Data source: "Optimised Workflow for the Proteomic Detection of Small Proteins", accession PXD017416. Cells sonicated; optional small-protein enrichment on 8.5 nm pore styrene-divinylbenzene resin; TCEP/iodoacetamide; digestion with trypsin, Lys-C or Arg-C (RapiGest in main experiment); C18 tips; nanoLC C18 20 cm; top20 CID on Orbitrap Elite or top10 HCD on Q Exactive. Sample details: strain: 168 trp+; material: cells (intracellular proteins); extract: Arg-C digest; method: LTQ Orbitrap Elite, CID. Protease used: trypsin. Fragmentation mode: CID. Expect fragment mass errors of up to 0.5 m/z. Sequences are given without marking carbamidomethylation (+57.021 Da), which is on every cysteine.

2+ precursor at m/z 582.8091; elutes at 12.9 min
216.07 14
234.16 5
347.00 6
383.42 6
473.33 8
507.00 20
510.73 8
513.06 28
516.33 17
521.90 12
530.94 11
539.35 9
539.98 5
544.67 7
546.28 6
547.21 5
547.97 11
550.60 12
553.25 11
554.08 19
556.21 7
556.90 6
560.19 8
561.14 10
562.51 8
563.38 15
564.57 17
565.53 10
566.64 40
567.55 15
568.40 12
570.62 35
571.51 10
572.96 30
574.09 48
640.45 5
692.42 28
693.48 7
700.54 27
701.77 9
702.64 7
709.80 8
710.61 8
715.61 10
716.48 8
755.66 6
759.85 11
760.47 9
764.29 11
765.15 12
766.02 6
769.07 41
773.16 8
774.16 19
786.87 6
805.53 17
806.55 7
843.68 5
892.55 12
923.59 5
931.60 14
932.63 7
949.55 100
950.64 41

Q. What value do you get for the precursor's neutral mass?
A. 1163.604 Da [(m/z − 1.00728) × 2].

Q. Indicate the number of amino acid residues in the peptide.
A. It has 11 residues.

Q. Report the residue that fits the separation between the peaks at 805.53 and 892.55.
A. With a residue mass of 87.03, serine (S) matches the gap of 87.02.

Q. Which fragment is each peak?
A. 234.16 is y2, 563.38 is y5, 692.42 is y6, 805.53 is y7, 892.55 is y8, 949.55 is y9, 539.35 is y10(2+), 216.07 is b2, 473.33 is b5, 931.60 is b9, 546.28 is y5-NH3, 574.09 is p-H2O(2+), 693.48 is y6 iso1, 806.55 is y7 iso1, 932.63 is b9 iso1, 950.64 is y9 iso1

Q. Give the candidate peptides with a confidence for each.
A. SKGSIESEISK
Conf.: 0.99

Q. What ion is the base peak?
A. That's y9 at m/z 949.55, in other words the last 9 residues (GSIESEISK), charge 1+.

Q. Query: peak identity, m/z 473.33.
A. The ion b5 accounts for m/z 473.33: the first 5 residues (SKGSI), charge 1+.

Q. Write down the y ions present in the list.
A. y2, y5, y6, y7, y8, y9 and y10.